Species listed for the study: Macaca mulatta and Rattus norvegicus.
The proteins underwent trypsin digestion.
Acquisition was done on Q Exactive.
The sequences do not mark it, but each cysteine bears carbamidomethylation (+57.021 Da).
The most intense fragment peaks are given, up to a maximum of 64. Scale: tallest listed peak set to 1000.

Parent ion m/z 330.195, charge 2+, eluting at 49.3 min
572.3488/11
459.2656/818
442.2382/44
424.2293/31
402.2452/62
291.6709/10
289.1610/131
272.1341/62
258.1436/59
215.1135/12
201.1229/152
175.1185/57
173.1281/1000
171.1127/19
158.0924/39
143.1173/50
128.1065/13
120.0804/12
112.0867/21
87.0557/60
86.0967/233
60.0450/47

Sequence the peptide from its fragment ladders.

Converting the precursor at m/z 330.195 (2+) to neutral mass gives 658.375 Da.

y series read C-terminus first; origin at water plus a proton (19.018):
y1 175.1185: +156.1007 = R
y 289.1610: +114.0425 = perhaps N, or G + G
y 402.2452: +113.0842 = L/I
y 459.2656: +57.0204 = G
y 572.3488: +113.0832 = L/I
Last y -> MH+ (whole peptide): 87.03 = S

With a proton (1.007) as the starting point, the b ladder from the N-terminus reads:
b2 201.1229: +200.1156 = maybe L/I + S, or T + V; order not shown
b3 258.1436: +57.0207 = G

These steps get as far as SLGL[114.0425 Da]R, leaving the gaps open. I and L are not distinguished.

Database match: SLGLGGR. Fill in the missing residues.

114.0425: GG, 114.043 by calculation
Calculated mass 658.376 Da; observed 658.375 Da.

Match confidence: 99%
Explained peaks: 60.0450 is a1, 86.0967 is imm. L/I, 112.0867 is imm. R-NH3, 143.1173 is internal-LG-CO, 158.0924 is y1-NH3, 171.1127 is internal-LG, 173.1281 is a2, 175.1185 is y1, 201.1229 is b2, 215.1135 is y2-NH3, 258.1436 is b3, 272.1341 is y3-NH3, 289.1610 is y3, 402.2452 is y4, 442.2382 is y5-NH3, 459.2656 is y5, 572.3488 is y6